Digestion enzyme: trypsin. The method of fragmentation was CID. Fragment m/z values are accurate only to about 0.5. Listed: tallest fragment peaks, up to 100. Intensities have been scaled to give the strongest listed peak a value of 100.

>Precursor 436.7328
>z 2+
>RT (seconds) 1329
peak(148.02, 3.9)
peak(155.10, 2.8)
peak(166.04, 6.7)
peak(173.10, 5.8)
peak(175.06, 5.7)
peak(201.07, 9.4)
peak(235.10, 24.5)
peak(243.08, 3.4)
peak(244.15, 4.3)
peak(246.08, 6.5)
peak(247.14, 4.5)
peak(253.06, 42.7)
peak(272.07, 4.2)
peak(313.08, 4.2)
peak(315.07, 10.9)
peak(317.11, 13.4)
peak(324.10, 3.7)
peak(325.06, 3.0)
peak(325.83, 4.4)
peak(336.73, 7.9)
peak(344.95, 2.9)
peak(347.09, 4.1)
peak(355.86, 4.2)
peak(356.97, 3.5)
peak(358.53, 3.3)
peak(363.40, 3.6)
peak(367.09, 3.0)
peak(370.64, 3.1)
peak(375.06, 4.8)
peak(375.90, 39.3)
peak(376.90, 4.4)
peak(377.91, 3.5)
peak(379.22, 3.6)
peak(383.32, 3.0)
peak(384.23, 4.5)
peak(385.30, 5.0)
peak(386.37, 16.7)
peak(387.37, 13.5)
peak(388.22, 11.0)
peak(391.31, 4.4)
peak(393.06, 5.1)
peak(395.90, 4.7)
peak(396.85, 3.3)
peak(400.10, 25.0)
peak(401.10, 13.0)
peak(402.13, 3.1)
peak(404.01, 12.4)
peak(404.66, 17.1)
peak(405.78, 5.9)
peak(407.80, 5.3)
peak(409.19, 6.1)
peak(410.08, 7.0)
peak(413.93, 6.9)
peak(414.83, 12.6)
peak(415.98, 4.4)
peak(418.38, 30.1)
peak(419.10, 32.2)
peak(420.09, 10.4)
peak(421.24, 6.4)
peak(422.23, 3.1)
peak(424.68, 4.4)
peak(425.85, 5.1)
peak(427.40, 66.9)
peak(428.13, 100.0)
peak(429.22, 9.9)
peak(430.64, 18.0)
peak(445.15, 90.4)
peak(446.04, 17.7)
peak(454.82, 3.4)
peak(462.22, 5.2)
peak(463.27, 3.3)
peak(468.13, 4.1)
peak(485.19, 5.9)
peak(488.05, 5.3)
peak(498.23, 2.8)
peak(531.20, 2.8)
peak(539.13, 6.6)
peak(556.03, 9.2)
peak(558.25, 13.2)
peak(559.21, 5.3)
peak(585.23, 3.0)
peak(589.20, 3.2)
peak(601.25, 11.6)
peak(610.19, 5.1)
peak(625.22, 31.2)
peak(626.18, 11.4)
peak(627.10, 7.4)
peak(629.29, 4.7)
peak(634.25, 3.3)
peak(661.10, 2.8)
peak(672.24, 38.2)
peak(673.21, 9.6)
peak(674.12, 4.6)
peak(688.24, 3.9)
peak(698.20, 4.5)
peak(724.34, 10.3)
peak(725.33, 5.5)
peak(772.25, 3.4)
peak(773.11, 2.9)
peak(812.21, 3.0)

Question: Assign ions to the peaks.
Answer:
445.15 y5
427.40 precursor-H2O²⁺
672.24 y7
400.10 a4
446.04 y5 M+1
317.11 y3
558.25 y6
315.07 b3
673.21 y7 M+1
201.07 b2
410.08 b4-H2O
539.13 b6-NH3
246.08 y2
485.19 b5
173.10 a2
175.06 y1
559.21 y6 M+1
610.19 b7-NH3
698.20 b8
468.13 b5-NH3

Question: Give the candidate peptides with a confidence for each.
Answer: AENIGAAAR, very strong

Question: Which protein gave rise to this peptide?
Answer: Uncharacterized tRNA/rRNA methyltransferase LasT (lasT, P37005), residues 13 to 21.

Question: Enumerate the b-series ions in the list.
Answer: b2, b3, b5 and b8.